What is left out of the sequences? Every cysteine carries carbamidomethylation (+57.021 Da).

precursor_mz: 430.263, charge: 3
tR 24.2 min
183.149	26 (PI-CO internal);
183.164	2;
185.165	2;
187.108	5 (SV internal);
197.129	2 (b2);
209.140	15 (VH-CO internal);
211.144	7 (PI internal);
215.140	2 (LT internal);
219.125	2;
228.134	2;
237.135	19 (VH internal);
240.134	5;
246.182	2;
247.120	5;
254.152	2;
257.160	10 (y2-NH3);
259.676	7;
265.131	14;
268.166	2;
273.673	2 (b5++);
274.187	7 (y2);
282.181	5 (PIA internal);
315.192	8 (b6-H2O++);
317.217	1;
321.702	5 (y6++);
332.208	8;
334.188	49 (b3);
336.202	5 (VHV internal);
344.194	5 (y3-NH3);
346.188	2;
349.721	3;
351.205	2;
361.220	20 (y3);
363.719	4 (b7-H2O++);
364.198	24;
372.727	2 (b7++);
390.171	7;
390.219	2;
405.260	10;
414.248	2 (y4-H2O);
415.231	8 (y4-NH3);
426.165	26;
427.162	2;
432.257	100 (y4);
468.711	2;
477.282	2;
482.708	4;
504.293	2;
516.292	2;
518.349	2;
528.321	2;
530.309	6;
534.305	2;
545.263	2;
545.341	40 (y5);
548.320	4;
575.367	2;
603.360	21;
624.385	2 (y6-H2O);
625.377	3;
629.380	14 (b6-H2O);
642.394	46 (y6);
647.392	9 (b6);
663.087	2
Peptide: PVHVLTPIASVR
Assignment confidence: 99%
Matched intensity: 69%; Cleavages seen: 8 of 11; Neutral mass: 1287.767 Da

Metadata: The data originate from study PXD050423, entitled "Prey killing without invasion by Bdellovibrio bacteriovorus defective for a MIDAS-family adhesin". Recorded for this sample: organism: Escherichia coli prey with Bdellovibrio bacteriovorus predator; strain: B. bacteriovorus HD100 Δbd0875 on E. coli S17-1; material: empty bdelloplasts enriched by Percoll gradient; genotype: predator deletion of bd0875 (MIDAS adhesin). Protease for the digest: trypsin. The instrument was Q Exactive, and the fragmentation method was HCD.